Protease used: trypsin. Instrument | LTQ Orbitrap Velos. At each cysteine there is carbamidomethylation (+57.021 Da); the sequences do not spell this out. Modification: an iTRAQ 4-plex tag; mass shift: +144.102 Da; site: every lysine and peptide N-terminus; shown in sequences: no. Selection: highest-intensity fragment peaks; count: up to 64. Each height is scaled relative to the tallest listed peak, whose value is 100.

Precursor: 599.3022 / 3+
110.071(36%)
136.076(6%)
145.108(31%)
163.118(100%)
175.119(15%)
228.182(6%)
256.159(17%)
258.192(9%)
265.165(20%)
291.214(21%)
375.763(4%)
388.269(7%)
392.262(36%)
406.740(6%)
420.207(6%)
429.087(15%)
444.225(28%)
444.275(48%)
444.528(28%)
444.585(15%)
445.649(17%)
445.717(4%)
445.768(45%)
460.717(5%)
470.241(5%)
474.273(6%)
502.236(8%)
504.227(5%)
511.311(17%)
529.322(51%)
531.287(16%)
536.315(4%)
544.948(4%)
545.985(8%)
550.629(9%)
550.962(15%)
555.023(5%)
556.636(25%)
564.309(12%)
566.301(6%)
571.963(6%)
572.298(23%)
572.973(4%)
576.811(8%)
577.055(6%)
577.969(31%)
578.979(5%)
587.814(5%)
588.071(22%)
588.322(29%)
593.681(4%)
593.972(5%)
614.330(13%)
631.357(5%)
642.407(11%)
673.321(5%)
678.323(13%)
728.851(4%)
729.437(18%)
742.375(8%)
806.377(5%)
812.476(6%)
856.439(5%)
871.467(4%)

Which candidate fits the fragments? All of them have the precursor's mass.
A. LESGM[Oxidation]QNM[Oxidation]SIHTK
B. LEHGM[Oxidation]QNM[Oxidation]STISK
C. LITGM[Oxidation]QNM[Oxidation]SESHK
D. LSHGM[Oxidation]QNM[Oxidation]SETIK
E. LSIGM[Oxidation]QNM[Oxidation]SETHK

Answer A: LESGM[Oxidation]QNM[Oxidation]SIHTK. Looking at matched b and y ions, we get 11 for A, 3 for B, 2 for C, 2 for D and 4 for E.

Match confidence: 99%
Peak annotations: y1 = 291.214 | y2 = 392.262 | y3 = 529.322 | y3++ = 265.165 | y4 = 642.407 | y5 = 729.437 | b1 = 258.192 | b3 = 474.273 | b4 = 531.287 | b5 = 678.323 | b6 = 806.377 | y3-H2O = 511.311 | y3-H2O++ = 256.159 | y6-CH4SO = 812.476 | b5-CH4SO = 614.330 | b6-CH4SO = 742.375 | b7-CH4SO = 856.439 | prec-CH4SO+++ = 577.969 | imm(H) = 110.071 | intact tag = 145.108